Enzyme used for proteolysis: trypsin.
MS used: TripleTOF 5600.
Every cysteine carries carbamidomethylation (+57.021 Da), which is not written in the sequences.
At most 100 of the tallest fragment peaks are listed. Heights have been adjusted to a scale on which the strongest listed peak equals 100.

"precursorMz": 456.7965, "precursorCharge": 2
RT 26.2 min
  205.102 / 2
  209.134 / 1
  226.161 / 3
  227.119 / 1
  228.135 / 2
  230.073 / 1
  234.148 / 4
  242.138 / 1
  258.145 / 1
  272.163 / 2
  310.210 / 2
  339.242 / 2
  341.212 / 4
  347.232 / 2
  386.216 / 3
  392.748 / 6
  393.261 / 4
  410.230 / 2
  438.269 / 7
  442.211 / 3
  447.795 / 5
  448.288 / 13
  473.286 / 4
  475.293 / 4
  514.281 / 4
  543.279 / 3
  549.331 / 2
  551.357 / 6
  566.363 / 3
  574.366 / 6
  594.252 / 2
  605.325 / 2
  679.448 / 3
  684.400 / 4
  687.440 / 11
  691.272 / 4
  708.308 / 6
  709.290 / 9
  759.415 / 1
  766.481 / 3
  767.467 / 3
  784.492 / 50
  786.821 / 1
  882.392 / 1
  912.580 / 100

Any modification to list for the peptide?
No reportable modification.

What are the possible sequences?
KPIVQLSK
Assignment confidence: 99%
Not ruled out: none close

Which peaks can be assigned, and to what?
{"234.148": "y2+", "347.232": "y3+", "475.293": "y4+", "574.366": "y5+", "687.440": "y6+", "784.492": "y7+", "392.748": "y7++", "339.242": "b3+", "566.363": "b5+", "679.448": "b6+", "766.481": "b7+", "767.467": "y7-NH3+", "549.331": "b5-NH3+", "447.795": "prec-H2O++", "448.288": "prec-NH3++", "310.210": "int(PIV)", "438.269": "int(PIVQ)", "551.357": "int(PIVQL)"}